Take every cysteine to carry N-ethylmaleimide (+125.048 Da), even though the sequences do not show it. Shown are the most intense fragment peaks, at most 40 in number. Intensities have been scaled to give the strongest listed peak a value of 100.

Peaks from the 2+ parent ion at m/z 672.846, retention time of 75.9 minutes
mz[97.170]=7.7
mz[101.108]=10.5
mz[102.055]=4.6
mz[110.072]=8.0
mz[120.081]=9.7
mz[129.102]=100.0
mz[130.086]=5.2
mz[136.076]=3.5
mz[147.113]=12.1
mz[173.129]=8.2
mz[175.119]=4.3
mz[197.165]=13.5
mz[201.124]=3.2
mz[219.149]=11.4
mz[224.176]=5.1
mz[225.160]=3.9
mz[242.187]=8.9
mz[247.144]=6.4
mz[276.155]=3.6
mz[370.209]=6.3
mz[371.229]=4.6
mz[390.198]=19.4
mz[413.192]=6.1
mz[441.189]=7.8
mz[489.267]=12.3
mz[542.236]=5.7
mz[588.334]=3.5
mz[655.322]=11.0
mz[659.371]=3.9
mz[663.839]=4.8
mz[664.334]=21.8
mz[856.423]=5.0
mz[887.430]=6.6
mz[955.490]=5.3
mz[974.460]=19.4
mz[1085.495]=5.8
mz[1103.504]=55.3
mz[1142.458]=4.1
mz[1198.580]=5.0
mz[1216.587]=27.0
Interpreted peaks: y1 147.113, y2 276.155, y4 390.198, y5 489.267, y6 588.334, y7 659.371, y8 887.430, y9 974.460, y10 1103.504, y11 1216.587, b2 242.187, b3 371.229, b7 856.423, b8 955.490, b11 1198.580, y1-H2O 129.102, y1-NH3 130.086, y10-H2O 1085.495, b2-H2O 224.176, b2-NH3 225.160, a1 101.108, parent-H2O++ 663.839, parent-NH3++ 664.334, immonium E 102.055
Top candidate: KIESCAVVGGEK [99%]
Calculated monoisotopic mass: 1343.6755 Da
Backbone bonds with an ion: 10 of 11
Source protein: LP18708p (nocte, Q9W2U7)
Residues: 1340-1351
Residues the ladder does not order: none

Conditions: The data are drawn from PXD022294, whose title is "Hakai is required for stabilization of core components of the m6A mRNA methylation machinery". The sample comes from Drosophila melanogaster. Conditions of this sample: strain: S2R+; material: cells; genotype: control knockdown (lacZ dsRNA). The protease used was trypsin. The spectra come from Q Exactive Plus, and fragmentation was by HCD.